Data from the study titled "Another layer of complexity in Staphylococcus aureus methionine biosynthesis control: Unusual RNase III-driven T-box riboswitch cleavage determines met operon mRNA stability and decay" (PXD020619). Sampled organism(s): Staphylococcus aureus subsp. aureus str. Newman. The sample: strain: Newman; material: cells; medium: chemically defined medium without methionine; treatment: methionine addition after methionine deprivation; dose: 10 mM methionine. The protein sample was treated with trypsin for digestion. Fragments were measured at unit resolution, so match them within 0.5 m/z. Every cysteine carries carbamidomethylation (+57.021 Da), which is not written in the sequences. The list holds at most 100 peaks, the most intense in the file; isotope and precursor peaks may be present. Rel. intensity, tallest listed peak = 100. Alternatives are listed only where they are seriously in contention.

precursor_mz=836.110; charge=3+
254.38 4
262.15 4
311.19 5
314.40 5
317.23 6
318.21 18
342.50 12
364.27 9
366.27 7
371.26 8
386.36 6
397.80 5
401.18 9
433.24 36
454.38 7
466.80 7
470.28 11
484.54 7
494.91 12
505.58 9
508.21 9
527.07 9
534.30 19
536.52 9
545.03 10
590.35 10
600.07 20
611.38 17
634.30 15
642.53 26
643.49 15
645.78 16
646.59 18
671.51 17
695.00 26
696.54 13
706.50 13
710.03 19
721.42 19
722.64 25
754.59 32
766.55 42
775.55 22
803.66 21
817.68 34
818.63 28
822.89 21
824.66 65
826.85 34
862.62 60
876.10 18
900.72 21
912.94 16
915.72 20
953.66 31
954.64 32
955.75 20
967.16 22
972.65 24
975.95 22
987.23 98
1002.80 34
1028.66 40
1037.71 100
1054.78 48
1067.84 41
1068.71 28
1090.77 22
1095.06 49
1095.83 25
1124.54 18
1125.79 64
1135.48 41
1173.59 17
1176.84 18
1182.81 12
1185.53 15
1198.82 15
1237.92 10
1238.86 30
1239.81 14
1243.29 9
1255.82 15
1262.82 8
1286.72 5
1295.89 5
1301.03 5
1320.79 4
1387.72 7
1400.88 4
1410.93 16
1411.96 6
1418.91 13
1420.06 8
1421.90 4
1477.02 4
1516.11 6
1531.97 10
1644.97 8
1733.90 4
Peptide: VGGIGTGGGMIQGLGYLLSQITDYK[+8.0142] (prob. 0.99)
Molecular formula: C105[13C]6H180N26[15N]2O35S | Monoisotopic mass: 2505.3029 Da | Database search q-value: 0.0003 | Protein: Type II pantothenate kinase (coaW, Q99SC8) | Residues: 114-138 | Species: Staphylococcus aureus
Ions assigned:
* 318.21 = y2
* 366.27 = b5-H2O
* 433.24 = y3
* 534.30 = y4
* 545.03 = y9 2+
* 600.07 = b14 2+
* 710.03 = b16 2+
* 766.55 = b17 2+
* 775.55 = y6
* 862.62 = y7
* 900.72 = b11
* 954.64 = y17 2+
* 987.23 = b21 2+
* 1002.80 = y19-H2O 2+
* 1028.66 = b12
* 1037.71 = b22 2+
* 1090.77 = y21 2+
* 1095.06 = b23 2+
* 1176.84 = b24 2+
* 1198.82 = b14
* 1255.82 = b15
* 1400.88 = b16-H2O
* 1418.91 = b16
* 1420.06 = b16 13C
* 1421.90 = y12
* 1531.97 = b17
* 1644.97 = b18